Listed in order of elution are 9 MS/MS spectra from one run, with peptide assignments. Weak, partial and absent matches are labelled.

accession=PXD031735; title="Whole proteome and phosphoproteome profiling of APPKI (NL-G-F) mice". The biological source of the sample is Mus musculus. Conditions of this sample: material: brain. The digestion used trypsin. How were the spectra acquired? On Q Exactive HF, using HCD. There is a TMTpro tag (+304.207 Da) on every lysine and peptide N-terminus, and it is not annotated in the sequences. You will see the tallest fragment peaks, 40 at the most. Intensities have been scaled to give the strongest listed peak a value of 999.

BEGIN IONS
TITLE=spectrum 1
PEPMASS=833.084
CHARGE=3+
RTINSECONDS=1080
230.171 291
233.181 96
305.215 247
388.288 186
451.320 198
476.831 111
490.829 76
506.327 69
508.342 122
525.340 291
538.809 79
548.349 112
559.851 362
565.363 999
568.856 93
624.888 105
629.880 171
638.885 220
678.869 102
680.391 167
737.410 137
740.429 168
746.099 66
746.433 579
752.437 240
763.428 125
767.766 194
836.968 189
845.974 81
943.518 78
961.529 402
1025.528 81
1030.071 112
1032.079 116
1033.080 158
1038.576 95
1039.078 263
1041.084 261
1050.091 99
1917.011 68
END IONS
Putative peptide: SRKSS(+79.97)GT(+79.97)PTM(+15.99)N(+0.98)GGK
Certainty: low
Next best: -
Annotated peaks: whole tag (305.22), y1 (451.32), b3^2 (490.83), y2 (508.34), b4-H2O^2 (525.34), b2 (548.35), y3 (565.36), b5-H3PO4^2 (568.86), y4 (680.39), y5-CH4SO (763.43), y7-CH4SO (961.53), y7 (1025.53)

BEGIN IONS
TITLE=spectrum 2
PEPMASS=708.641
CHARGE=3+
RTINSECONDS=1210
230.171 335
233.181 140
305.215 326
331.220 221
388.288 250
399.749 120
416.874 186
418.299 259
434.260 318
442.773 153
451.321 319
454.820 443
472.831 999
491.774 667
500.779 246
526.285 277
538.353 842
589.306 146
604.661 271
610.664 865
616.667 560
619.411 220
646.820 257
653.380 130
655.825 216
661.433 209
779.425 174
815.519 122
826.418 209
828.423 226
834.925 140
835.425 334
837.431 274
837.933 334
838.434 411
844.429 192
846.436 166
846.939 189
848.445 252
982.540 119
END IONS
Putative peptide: unassigned

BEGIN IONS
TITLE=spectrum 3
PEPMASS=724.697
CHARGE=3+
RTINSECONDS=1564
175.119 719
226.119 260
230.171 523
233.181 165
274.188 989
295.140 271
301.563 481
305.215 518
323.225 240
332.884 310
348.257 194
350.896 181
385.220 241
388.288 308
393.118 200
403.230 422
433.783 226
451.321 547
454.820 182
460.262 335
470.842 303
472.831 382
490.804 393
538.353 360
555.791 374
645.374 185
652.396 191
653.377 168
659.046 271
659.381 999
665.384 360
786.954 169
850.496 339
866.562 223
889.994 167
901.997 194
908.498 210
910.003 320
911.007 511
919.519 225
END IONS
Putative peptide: KEPS(+79.97)TVS(+79.97)RDEVR as its M+1 isotope
Certainty: very low
Next best: KEPS(+79.97)T(+79.97)VSRDEVR as its M+1 isotope - very low; KEPST(+79.97)VS(+79.97)RDEVR as its M+1 isotope - very low
The fragments leave the site open.
Annotated peaks (top candidate): y1 (175.12), y2 (274.19), whole tag (305.22), y3-H2O (385.22), y3 (403.23), b2^2 (433.78), b2 (866.56)

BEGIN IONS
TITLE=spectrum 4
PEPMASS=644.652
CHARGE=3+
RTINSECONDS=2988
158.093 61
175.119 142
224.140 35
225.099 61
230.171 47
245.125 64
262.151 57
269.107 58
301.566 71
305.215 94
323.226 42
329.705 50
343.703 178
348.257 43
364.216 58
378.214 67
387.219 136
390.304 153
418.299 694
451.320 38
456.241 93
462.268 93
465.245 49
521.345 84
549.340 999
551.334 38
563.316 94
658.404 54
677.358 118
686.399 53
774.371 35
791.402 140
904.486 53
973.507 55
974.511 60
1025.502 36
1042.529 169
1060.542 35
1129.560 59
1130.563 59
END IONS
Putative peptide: LMHSSS(+79.97)LNNTSISR as its M+1 isotope
Certainty: medium
Next best: LMHSS(+79.97)SLNNTSISR as its M+1 isotope - very low; LMHS(+79.97)SSLNNTSISR as its M+1 isotope - very low
The fragments leave the site open.
Annotated peaks (top candidate): y1-NH3 (158.09), y1 (175.12), internal HS (225.10), y2-NH3 (245.13), y2 (262.15), internal MH (269.11), whole tag (305.22), b3^2 (343.70), b4-H2O^2 (378.21), b4^2 (387.22), a1 (390.30), b1 (418.30), y4 (462.27), b6-H3PO4^2 (465.25), a2 (521.35), b2 (549.34), y5 (563.32), a3 (658.40), y6 (677.36), b3 (686.40), y7-NH3 (774.37), y7 (791.40), y8 (904.49), y9-H3PO4 (973.51), y9-H3PO4+i (974.51), y10-H3PO4 (1060.54)

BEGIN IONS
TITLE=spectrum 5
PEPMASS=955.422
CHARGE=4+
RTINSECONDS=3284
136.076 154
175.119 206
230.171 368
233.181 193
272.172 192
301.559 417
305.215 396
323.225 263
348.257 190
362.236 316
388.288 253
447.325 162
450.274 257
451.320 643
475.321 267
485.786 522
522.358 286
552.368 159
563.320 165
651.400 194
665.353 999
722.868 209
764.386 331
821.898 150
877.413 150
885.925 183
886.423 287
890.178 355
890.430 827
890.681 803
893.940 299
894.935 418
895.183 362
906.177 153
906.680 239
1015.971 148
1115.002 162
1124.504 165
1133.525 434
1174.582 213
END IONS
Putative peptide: GLM(+15.99)AGGRPEGQYS(+79.97)EDEDT(+79.97)DTEEYREAK as its M+1 isotope
Certainty: low
Next best: GLM(+15.99)AGGRPEGQY(+79.97)SEDEDT(+79.97)DTEEYREAK as its M+1 isotope - low
The fragments leave the site open.
Annotated peaks (top candidate): imm(Y) (136.08), whole tag (305.22), b1 (362.24), a2 (447.33), y1 (451.32), b2 (475.32), y5^2 (485.79), y2 (522.36), y3 (651.40), y8^2 (665.35), y9^2 (722.87), y10-H3PO4^2 (764.39), y11-H3PO4^2 (821.90), y12-H3PO4^2 (886.42)

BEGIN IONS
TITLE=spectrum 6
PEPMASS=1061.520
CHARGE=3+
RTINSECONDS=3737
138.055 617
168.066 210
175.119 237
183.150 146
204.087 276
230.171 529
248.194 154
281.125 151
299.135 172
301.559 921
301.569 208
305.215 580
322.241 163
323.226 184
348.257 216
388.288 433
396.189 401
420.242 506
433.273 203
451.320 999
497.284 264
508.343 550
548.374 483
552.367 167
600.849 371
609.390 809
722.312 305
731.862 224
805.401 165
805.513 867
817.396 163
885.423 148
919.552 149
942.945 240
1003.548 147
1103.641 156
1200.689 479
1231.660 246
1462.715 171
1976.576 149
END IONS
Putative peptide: DGS(+79.97)TRLSLDDDGNHNPPSNPVTGK as its M+1 isotope
Certainty: very low
Next best: DGSTRLS(+79.97)LDDDGNHNPPSNPVTGK as its M+1 isotope - very low; DGST(+79.97)RLSLDDDGNHNPPSNPVTGK as its M+1 isotope - very low; DGS(+79.97)TRLSLDDDGNHN(+0.98)PPSNPVTGK - very low
Annotated peaks (top candidate): internal PSN-H2O (281.13), internal PSN (299.14), whole tag (305.22), internal NPPS (396.19), b1 (420.24), y1 (451.32), y2 (508.34), y9^2 (600.85), y3 (609.39), y5 (805.51), b14-H3PO4^2 (885.42), y6 (919.55), b7-H3PO4 (1003.55), y8 (1103.64), y9 (1200.69), b9-H3PO4 (1231.66)

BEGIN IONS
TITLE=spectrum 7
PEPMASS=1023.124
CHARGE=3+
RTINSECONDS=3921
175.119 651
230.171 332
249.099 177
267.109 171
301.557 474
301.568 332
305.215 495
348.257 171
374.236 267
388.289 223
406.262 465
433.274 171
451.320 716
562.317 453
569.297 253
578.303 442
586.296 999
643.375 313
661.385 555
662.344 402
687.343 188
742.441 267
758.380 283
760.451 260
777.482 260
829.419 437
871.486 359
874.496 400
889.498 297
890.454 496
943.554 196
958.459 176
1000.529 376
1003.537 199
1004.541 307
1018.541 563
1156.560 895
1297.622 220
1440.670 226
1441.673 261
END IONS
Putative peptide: TSS(+79.97)VVEEHFQGSAS(+79.97)PTEAATPAAGDR as its M+1 isotope
Certainty: medium
Next best: TS(+79.97)SVVEEHFQGSAS(+79.97)PTEAATPAAGDR as its M+1 isotope - very low; TSS(+79.97)VVEEHFQGS(+79.97)ASPTEAATPAAGDR as its M+1 isotope - very low
The fragments leave the site open.
Annotated peaks (top candidate): y1 (175.12), internal EH-H2O (249.10), internal EH (267.11), whole tag (305.22), b1 (406.26), b3-H3PO4 (562.32), b8-H3PO4^2 (578.30), y6 (586.30), b4-H3PO4 (661.39), y7 (687.34), y8 (758.38), b5-H3PO4 (760.45), y9 (829.42), b6-H3PO4 (889.50), y10 (958.46), b7-H3PO4 (1018.54), y12 (1156.56), y16-H3PO4 (1440.67), y16-H3PO4+i (1441.67)

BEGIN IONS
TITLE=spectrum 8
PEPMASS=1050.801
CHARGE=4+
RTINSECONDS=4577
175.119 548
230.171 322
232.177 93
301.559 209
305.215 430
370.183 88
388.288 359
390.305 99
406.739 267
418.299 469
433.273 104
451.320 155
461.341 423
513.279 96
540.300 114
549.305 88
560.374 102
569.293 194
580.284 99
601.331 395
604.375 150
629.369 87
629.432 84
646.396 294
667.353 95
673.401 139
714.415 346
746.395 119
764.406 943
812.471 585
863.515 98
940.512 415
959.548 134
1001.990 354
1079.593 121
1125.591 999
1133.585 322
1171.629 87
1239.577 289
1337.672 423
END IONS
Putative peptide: QGRPS(+79.97)PTSPVKPSS(+79.97)PASKPDGQPELPLTDR as its M+1 isotope
Certainty: low
Next best: QGRPS(+79.97)PTSPVKPSSPAS(+79.97)KPDGQPELPLTDR as its M+1 isotope - very low; QGRPS(+79.97)PTSPVKPS(+79.97)SPASKPDGQPELPLTDR as its M+1 isotope - very low; QGRPS(+79.97)PTS(+79.97)PVKPSSPASKPDGQPELPLTDR as its M+1 isotope - very low
The fragments leave the site open.
Annotated peaks (top candidate): y1 (175.12), whole tag (305.22), b5-H3PO4^2 (406.74), b1 (433.27), b8-H3PO4^2 (549.31), y5 (601.33), b3-NH3 (629.37), internal PVK (629.43), b3 (646.40), y6 (714.42), b5-H3PO4 (812.47), b11-H3PO4^2 (863.52), y8 (940.51), y10 (1125.59), y12 (1337.67)

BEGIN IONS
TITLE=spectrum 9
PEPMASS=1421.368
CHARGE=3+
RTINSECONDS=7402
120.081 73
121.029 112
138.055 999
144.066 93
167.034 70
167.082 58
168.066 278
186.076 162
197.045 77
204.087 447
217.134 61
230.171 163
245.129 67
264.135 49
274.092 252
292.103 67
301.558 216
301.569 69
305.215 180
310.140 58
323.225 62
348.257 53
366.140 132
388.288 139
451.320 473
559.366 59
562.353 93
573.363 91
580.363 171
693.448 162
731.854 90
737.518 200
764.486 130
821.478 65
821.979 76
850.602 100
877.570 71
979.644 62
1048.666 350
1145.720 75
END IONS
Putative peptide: KLES(+79.97)PPPSTNPFLEDETT(+79.97)PEM(+15.99)EELALEK as its M+2 isotope
Certainty: low
Next best: KLES(+79.97)PPPSTNPFLEDET(+79.97)TPEM(+15.99)EELALEK as its M+2 isotope - very low
The fragments leave the site open.
Annotated peaks (top candidate): imm(F) (120.08), whole tag (305.22), y1 (451.32), y2-H2O (562.35), b5-H3PO4^2 (573.36), y2 (580.36), y3 (693.45), b1 (737.52), y4 (764.49), b10-H3PO4^2 (821.48), b10-H3PO4^2+i (821.98), b2 (850.60), y5 (877.57), b3 (979.64), b4-H3PO4 (1048.67), b5-H3PO4 (1145.72)